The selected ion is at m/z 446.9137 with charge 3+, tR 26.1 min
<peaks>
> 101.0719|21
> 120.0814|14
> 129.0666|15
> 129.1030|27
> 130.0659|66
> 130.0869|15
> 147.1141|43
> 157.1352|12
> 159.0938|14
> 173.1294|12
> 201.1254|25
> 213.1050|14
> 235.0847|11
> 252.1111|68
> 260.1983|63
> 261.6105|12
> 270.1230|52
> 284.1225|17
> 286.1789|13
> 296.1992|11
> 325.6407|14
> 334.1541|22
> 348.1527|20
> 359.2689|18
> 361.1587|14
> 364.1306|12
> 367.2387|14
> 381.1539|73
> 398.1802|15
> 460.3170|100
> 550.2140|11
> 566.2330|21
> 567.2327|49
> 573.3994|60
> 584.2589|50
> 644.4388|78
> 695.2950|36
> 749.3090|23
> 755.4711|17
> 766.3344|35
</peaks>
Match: NHEWQALTVLK
Match probability: 99%
Modified residues: none; Formula: C61H95N17O17; Mass error: +7.5 ppm; Backbone bonds with an ion: 9 of 10; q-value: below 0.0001; Residues the ladder does not order: N1-H2
Ion assignments: 147.1141 is y1; 260.1983 is y2; 359.2689 is y3; 460.3170 is y4; 573.3994 is y5; 644.4388 is y6; 252.1111 is b2; 381.1539 is b3; 567.2327 is b4; 284.1225 is b4^2; 695.2950 is b5; 348.1527 is b5^2; 766.3344 is b6; 129.1030 is y1-H2O; 130.0869 is y1-NH3; 755.4711 is y7-NH3; 235.0847 is b2-NH3; 364.1306 is b3-NH3; 550.2140 is b4-NH3; 749.3090 is b6-NH3; 173.1294 is internal TV-CO; 201.1254 is internal TV; 286.1789 is internal ALT; 101.0719 is immonium Q; 159.0938 is immonium W

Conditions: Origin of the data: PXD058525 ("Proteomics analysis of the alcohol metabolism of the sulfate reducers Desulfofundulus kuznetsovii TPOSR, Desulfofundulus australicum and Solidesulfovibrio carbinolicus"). The sample was digested using trypsin. Spectra from Orbitrap Exploris 480, fragmentation method HCD.